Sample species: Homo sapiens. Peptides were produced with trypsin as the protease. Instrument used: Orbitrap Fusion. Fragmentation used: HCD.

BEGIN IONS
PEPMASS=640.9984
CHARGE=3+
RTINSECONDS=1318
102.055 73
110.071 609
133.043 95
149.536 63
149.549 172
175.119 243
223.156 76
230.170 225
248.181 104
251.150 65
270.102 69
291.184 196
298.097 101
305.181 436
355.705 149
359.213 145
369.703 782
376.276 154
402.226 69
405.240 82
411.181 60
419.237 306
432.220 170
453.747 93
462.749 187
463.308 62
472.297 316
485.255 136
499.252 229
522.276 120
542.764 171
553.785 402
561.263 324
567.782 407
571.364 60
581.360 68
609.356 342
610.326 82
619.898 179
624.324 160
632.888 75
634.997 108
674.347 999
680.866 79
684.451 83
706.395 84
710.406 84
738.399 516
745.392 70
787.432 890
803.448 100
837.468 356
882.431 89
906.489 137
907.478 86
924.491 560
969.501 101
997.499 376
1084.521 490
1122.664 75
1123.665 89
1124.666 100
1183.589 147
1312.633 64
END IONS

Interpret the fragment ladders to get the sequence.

A neutral mass of 1919.973 Da follows from the precursor at m/z 640.9984 with charge 3+.

Series: y; read from: C-terminus; start: water plus a proton (19.018):
y1 175.119: +156.101 = R
y3 432.220: +257.101 = maybe A + W, or C(+57.02) + P, or E + Q; order not shown
y4 561.263: +129.043 = E
y5 674.347: +113.084 = L/I
y6 787.432: +113.085 = L/I
y7 924.491: +137.059 = H
y8 1084.521: +160.030 = C(+57.02)
y9 1183.589: +99.068 = V
y10 1312.633: +129.044 = E
Last y ion to MH+: 608.35 = a gap (residues unknown)

The b-ion series, read from the N-terminus, with a start of 1.007 (one proton):
b1 359.213: +358.206 = E with the terminal +229.16
b2 472.297: +113.084 = L/I
b3 609.356: +137.059 = H
b4 738.399: +129.043 = E
b5 837.468: +99.069 = V
b6 997.499: +160.031 = C(+57.02)

Together the steps give (tmt)-ELHEVC(cam)HLLE[gap 257.101]R, with each open stretch written as its mass. L stands for leucine or isoleucine, which have the same mass.

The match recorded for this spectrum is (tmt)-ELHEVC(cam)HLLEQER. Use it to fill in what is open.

Gap 257.101 -> QE (257.101)
Peptide mass: 1919.973 Da (calculated).

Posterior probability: 99%
Peak labels: 674.347 [y5] | 787.432 [y6] | 369.703 [b4²⁺] | 110.071 [Imm-H] | 924.491 [y7] | 738.399 [b4] | 1084.521 [y8] | 305.181 [b3²⁺] | 567.782 [b7²⁺] | 997.499 [b6] | 837.468 [b5] | 609.356 [b3] | 561.263 [y4] | 472.297 [b2] | 419.237 [b5²⁺] | 175.119 [y1] | 499.252 [b6²⁺] | 230.170 [whole tag] | 462.749 [y7²⁺] | 542.764 [y8²⁺] | 432.220 [y3] | 624.324 [b8²⁺] | 1183.589 [y9] | 359.213 [b1] | 634.997 [p-H2O³⁺] | 298.097 [internal C(cam)H] | 969.501 [a6] | 133.043 [Imm-C(cam)] | 453.747 [y7-H2O²⁺] | 710.406 [a4] | 680.866 [b9²⁺] | 223.156 [internal LH-CO] | 102.055 [Imm-E] | 745.392 [b10²⁺] | 270.102 [internal C(cam)H-CO] | 581.360 [a3] | 251.150 [internal LH] | 1312.633 [y10] | 411.181 [internal C(cam)HL]